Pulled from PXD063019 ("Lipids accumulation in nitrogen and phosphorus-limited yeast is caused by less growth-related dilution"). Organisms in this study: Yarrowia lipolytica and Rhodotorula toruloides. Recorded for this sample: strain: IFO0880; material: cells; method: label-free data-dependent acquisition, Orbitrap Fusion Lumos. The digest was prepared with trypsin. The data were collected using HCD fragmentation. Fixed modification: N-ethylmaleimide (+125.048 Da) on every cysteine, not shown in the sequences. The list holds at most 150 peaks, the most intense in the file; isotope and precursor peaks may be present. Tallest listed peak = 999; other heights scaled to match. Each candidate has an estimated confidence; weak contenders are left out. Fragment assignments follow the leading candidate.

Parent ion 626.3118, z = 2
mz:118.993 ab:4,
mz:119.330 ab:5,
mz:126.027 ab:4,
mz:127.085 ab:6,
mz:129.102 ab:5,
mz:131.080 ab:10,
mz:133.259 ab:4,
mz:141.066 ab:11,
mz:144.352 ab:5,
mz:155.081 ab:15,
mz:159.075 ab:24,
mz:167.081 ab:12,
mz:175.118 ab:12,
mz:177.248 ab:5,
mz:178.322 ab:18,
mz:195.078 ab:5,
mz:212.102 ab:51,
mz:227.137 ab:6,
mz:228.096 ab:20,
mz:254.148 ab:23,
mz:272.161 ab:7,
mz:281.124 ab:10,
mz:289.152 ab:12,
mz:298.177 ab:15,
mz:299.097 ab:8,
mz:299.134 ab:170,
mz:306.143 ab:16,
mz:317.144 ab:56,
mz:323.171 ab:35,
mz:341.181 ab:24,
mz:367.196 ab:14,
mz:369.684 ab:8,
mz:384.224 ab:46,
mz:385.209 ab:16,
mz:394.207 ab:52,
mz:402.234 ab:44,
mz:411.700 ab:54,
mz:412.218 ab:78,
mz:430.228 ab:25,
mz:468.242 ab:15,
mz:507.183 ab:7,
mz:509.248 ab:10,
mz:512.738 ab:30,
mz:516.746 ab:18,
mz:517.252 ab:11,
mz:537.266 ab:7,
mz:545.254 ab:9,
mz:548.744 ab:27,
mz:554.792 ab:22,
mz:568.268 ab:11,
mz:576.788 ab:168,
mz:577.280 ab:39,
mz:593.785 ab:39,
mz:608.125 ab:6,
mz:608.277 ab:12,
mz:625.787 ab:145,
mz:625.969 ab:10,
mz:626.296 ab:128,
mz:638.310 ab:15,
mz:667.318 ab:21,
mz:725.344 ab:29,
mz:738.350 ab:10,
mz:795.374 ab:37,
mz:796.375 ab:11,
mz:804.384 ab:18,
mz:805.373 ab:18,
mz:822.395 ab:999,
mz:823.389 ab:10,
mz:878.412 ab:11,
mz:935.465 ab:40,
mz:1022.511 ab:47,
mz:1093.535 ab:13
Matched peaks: y1 +R = 175.118 | y5 = 537.266 | y6 +T = 638.310 | y7 +S = 725.344 | y8 +P = 822.395 | y8++ = 411.700 | y9++ +I = 468.242 | y10 +S = 1022.511 | y11 +A = 1093.535 | b2 +AS = 159.075 | b4 +AS = 317.144 | b5 +I = 430.228 | y8-H2O = 804.384 | y8-NH3 = 805.373 | b2-H2O = 141.066 | b3-H2O = 212.102 | b4-H2O = 299.134 | b5-H2O = 412.218 | a2 = 131.080 | a4 = 289.152 | a5 = 402.234 | int. ASI-H2O = 254.148 | int. ASI = 272.161 | int. SIP = 298.177 | int. SIPS = 385.209
Likeliest peptide: ASASIPSTSTSSR - confident, 99%
Molecular formula: C49H86N16O22
Theoretical neutral mass: 1250.6103 Da
Backbone bonds with an ion: 8 of 12
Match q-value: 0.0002
Neutral mass: 1250.609 Da